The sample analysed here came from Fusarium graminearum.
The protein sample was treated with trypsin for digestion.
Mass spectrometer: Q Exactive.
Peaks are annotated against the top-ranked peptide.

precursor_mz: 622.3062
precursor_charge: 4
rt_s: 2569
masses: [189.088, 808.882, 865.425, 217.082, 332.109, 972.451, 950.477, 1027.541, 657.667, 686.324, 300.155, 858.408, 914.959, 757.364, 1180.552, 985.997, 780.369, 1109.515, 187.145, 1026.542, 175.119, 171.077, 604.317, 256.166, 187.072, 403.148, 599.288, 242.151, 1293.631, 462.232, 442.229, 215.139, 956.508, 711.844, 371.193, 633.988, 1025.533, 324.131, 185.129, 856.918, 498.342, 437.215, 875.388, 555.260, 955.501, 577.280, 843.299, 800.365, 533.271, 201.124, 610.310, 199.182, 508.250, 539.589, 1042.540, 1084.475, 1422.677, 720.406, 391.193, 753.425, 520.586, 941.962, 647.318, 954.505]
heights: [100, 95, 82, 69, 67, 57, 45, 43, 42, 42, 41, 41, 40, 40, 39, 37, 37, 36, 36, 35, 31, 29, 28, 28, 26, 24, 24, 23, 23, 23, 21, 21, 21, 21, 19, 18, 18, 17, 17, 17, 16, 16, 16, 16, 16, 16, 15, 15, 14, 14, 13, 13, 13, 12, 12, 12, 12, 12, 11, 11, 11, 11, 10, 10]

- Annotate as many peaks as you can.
  189.088 a2, 808.882 y15(2+), 865.425 b17(2+), 217.082 b2, 332.109 b3, 972.451 y9, 950.477 y18(2+), 657.667 y19(3+), 686.324 y6, 300.155 internal DAL, 858.408 y8, 914.959 y17(2+), 1180.552 y11, 985.997 y19(2+), 780.369 y14(2+), 1109.515 y10, 175.119 y1, 256.166 internal ALA, 187.072 internal DA, 403.148 b4, 599.288 y5, 242.151 internal AAV, 1293.631 y12, 462.232 y4, 711.844 y13(2+), 371.193 internal DALA, 633.988 y18(3+), 324.131 internal GHE, 185.129 internal AL, 856.918 b17-17(2+), 437.215 internal LGHE, 555.260 y10(2+), 800.365 y15-17(2+), 610.310 y17(3+), 539.589 y15(3+), 1042.540 y20(2+), 1422.677 y13, 391.193 y3, 520.586 y14(3+), 941.962 y18-17(2+), 647.318 y12(2+)

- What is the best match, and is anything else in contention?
  SEDALAAVLGHEIAHNTASHASER - 99%

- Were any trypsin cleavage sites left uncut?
  None present.

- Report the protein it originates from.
  Peptidase M48 domain-containing protein (FUG_LOCUS35104, A0A2H3G0U7, Gibberella zeae), residues 194 to 217.

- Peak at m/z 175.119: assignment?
  The peak at m/z 175.119 belongs to y1, i.e. the last residue (R), charge 1+.